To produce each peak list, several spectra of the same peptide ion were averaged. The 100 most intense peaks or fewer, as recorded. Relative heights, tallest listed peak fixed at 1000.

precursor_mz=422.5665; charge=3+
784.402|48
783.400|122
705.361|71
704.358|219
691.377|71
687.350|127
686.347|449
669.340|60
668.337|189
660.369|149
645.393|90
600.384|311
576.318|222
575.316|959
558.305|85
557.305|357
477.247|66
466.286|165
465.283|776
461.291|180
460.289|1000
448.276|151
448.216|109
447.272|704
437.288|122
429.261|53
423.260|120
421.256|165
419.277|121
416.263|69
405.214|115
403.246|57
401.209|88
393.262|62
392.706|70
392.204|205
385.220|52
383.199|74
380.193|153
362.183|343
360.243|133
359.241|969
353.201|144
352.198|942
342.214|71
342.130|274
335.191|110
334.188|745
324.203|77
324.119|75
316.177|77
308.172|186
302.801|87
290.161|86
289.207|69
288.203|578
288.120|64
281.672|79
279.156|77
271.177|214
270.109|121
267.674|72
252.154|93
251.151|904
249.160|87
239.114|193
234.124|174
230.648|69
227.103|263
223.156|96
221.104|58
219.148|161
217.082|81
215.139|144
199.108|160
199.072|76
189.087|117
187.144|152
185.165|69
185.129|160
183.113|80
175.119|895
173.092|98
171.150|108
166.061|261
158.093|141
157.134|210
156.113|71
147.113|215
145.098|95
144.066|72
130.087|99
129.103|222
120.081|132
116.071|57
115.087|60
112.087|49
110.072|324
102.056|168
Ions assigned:
175.119 → y(1)
288.203 → y(2)
359.241 → y(3)
460.289 → y(4)
230.648 → y(4)++
575.316 → y(5)
704.358 → y(6)
401.209 → y(7)++
251.151 → b(2)
352.198 → b(3)
465.283 → b(4)
281.672 → b(5)++
691.377 → b(6)
158.093 → y(1)-NH3
271.177 → y(2)-NH3
342.214 → y(3)-NH3
557.305 → y(5)-H2O
279.156 → y(5)-H2O++
686.347 → y(6)-H2O
783.400 → y(7)-H2O
392.204 → y(7)-H2O++
334.188 → b(3)-H2O
447.272 → b(4)-H2O
223.156 → a(2)
324.203 → a(3)
437.288 → a(4)
145.098 → TA-CO internal
157.134 → AI-CO internal
173.092 → TA internal
185.129 → AI internal
187.144 → TL-CO internal
189.087 → DT-CO internal
199.072 → DT-H2O internal
199.108 → PE-CO internal
215.139 → TL internal
217.082 → DT internal
221.104 → HT-H2O internal
227.103 → PE internal
239.114 → HT internal
270.109 → DTA-H2O internal
288.120 → DTA internal
324.119 → PED-H2O internal
342.130 → PED internal
102.056 → imm E
110.072 → imm H
112.087 → imm R-NH3
252.154 → b(2) M+1
289.207 → y(2) M+1
335.191 → b(3)-H2O M+1
353.201 → b(3) M+1
360.243 → y(3) M+1
392.706 → y(7)-H2O++ M+1
448.276 → b(4)-H2O M+1
461.291 → y(4) M+1
466.286 → b(4) M+1
558.305 → y(5)-H2O M+1
576.318 → y(5) M+1
687.350 → y(6)-H2O M+1
705.361 → y(6) M+1
784.402 → y(7)-H2O M+1
Candidate sequences:
- IHTLPEDTAIR | 0.99
Modified residues: none
Intensity explained: 77%
Backbone bonds with an ion: 9 of 10

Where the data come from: Sample source (organism): Escherichia coli. Precursors were fragmented using HCD.